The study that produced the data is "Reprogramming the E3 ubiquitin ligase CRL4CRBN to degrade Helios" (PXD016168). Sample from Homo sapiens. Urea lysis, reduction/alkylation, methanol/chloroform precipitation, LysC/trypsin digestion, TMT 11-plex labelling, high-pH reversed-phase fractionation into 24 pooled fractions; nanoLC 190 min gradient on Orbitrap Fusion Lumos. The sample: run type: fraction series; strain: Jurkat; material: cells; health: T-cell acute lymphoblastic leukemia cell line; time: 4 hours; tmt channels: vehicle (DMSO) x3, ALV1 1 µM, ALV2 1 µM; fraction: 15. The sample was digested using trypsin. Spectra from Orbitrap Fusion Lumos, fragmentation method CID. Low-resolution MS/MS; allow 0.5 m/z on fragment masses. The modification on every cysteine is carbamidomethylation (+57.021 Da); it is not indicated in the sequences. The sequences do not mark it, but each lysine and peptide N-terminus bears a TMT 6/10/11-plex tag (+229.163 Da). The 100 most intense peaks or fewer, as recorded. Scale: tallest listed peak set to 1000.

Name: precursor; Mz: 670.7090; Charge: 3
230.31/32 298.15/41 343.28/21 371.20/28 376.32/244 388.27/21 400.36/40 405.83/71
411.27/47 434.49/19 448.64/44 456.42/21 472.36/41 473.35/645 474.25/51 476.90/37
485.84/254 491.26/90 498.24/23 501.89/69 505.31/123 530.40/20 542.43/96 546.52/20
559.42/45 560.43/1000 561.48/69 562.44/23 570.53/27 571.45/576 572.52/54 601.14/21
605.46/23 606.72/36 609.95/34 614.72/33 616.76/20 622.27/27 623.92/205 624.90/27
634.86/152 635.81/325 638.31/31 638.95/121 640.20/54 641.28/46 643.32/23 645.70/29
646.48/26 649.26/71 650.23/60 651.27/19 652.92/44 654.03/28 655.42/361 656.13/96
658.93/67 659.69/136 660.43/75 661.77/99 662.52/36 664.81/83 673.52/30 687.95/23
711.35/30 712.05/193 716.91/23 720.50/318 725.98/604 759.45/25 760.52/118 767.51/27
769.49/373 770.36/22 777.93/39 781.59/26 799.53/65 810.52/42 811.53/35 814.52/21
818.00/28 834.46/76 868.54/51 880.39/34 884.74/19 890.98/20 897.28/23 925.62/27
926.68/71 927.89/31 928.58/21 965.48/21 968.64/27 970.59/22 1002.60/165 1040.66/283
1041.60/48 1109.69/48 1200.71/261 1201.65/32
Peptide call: LLDVPTGDCHISPK
Posterior probability: 99%
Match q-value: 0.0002
From protein: Mitochondrial nucleoid-associated protein 1 (MTNAP1, Q9BSJ5)
Species: Homo sapiens
Neutral mass: 2009.105 Da
Stretches of unproven order: V4-P5
What each peak is:
343.28 b1
376.32 y1
456.42 b2
473.35 y2
474.25 y2 M+1
485.84 y6++
542.43 y3-H2O
560.43 y3
561.48 y3 M+1
571.45 b3
572.52 b3 M+1
664.81 prec-H2O+++
673.52 y4
720.50 y11++
725.98 b11++
760.52 b12-H2O++
767.51 b5
769.49 b12++
777.93 y12++
810.52 y5
818.00 b13++
834.46 y13++
868.54 b6
925.62 b7
970.59 y6
1040.66 b8
1041.60 b8 M+1
1200.71 b9
1201.65 b9 M+1